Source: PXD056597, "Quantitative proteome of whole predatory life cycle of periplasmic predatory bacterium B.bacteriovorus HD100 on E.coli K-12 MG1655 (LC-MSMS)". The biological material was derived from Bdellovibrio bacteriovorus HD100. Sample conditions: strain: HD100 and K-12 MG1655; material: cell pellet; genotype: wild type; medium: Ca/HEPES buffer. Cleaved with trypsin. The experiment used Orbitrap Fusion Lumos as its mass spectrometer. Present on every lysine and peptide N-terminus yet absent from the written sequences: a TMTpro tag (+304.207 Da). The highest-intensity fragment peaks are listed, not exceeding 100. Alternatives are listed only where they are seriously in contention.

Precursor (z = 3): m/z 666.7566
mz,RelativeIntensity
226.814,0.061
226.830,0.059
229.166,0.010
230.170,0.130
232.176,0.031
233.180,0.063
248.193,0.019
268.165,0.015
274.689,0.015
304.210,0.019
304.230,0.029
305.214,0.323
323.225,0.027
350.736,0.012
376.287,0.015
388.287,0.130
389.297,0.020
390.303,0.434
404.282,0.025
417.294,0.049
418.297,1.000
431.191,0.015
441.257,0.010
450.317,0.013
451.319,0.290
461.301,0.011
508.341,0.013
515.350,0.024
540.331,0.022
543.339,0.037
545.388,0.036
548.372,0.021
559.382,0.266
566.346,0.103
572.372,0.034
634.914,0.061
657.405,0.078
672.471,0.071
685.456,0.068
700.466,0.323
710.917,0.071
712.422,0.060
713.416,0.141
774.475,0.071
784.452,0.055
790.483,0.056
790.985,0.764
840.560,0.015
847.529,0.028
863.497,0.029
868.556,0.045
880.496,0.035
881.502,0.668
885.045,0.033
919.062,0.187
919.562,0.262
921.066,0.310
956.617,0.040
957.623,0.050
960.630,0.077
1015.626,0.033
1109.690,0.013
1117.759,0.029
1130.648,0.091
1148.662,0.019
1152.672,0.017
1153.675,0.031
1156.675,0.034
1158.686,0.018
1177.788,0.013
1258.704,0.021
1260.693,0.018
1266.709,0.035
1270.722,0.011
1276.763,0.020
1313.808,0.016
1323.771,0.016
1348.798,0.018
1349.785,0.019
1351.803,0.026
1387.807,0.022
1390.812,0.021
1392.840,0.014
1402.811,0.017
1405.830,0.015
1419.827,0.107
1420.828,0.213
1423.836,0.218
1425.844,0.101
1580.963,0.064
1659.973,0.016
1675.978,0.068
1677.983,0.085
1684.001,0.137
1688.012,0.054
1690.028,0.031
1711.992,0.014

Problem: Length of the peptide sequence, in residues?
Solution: Number of residues: 10.

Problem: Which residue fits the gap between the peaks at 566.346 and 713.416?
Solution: Delta = 147.070; match: phenylalanine (F) (residue mass 147.068).

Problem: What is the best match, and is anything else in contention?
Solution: IPGLKPAFDK
Confidence in the match: confident
Competing matches: none

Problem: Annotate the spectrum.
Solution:
y1 451.319
y2 566.346
y3 713.416
y4 784.452
y5 881.502
y5++ 441.257
y6 1313.808
y6++ 657.405
y9 1580.963
y9++ 790.985
b1 418.297
b2 515.350
b3 572.372
b4 685.456
b5 1117.759
b5++ 559.382
b9++ 774.475
y5-H2O 863.497
b7-NH3++ 634.914
a1 390.303
int(PGL) 268.165
int(PAFD) 431.191
int(PGLK) 700.466
int(PGLKPA) 868.556
cleaved tag 305.214

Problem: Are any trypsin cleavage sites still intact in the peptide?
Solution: No, none.